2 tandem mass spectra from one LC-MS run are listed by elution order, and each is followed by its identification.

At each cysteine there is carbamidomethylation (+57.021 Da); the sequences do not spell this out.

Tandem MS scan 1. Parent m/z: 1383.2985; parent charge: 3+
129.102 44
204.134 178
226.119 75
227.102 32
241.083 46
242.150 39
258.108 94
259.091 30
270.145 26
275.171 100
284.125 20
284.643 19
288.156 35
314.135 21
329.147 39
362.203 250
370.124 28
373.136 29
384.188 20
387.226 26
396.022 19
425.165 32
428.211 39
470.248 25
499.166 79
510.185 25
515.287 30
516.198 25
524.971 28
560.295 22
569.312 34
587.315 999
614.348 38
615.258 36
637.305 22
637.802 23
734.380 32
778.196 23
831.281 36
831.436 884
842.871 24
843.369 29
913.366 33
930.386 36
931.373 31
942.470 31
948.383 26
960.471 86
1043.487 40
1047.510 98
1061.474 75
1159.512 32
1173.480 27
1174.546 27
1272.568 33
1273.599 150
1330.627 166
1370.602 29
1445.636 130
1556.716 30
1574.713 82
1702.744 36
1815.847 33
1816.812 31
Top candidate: QEEEVTTMILEDDSWVQEAVLQEDGPESEPFPQSAGK
Certainty: 99%
Annotation:
  129.102 y1-H2O
  204.134 y2
  226.119 internal PQ
  227.102 internal PE
  241.083 b2-NH3
  242.150 internal LQ
  258.108 b2
  259.091 internal EE
  275.171 y3
  284.125 internal GPE
  314.135 internal PES
  329.147 internal QEA
  362.203 y4
  370.124 b3-NH3
  373.136 internal QED
  384.188 internal PQSA
  428.211 internal VQEA
  499.166 b4-NH3
  516.198 b4
  569.312 y6-H2O
  587.315 y6
  615.258 b5
  637.305 y12++
  637.802 y12++ M+1
  734.380 y7
  831.436 y8
  842.871 y16-H2O++
  843.369 y16-NH3++
  930.386 b8-H2O
  931.373 b8-NH3
  942.470 y9-H2O
  948.383 b8
  960.471 y9
  1043.487 b9-H2O
  1047.510 y10
  1061.474 b9
  1159.512 y11-NH3
  1174.546 b10
  1273.599 y12
  1330.627 y13
  1445.636 y14
  1574.713 y15
  1702.744 y16
  1815.847 y17

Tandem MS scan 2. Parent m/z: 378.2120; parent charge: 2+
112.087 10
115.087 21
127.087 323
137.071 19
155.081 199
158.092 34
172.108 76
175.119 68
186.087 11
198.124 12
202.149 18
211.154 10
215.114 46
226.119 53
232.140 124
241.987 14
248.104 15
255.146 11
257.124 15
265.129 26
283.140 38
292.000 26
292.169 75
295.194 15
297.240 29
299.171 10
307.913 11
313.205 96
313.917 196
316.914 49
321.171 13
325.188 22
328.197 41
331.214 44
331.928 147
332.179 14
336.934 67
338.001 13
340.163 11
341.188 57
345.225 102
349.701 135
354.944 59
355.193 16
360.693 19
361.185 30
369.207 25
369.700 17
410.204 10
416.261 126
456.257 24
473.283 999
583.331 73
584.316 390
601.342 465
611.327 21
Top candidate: GPQGALGR
Certainty: 99%
Annotation:
  112.087 imm R-NH3
  127.087 a2
  137.071 b2-H2O
  155.081 b2
  158.092 y1-NH3
  175.119 y1
  186.087 internal QG
  198.124 internal PQ-CO
  215.114 y2-NH3
  226.119 internal PQ
  232.140 y2
  255.146 a3
  257.124 internal QGA
  265.129 b3-H2O
  283.140 b3
  299.171 internal GALG
  328.197 y3-NH3
  340.163 b4
  341.188 y7-NH3++
  345.225 y3
  349.701 y7++
  369.207 parent-H2O++
  369.700 parent-NH3++
  416.261 y4
  456.257 y5-NH3
  473.283 y5
  584.316 y6-NH3
  601.342 y6

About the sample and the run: Species of origin: Homo sapiens. Digestion protease: trypsin. Spectra were acquired by HCD fragmentation.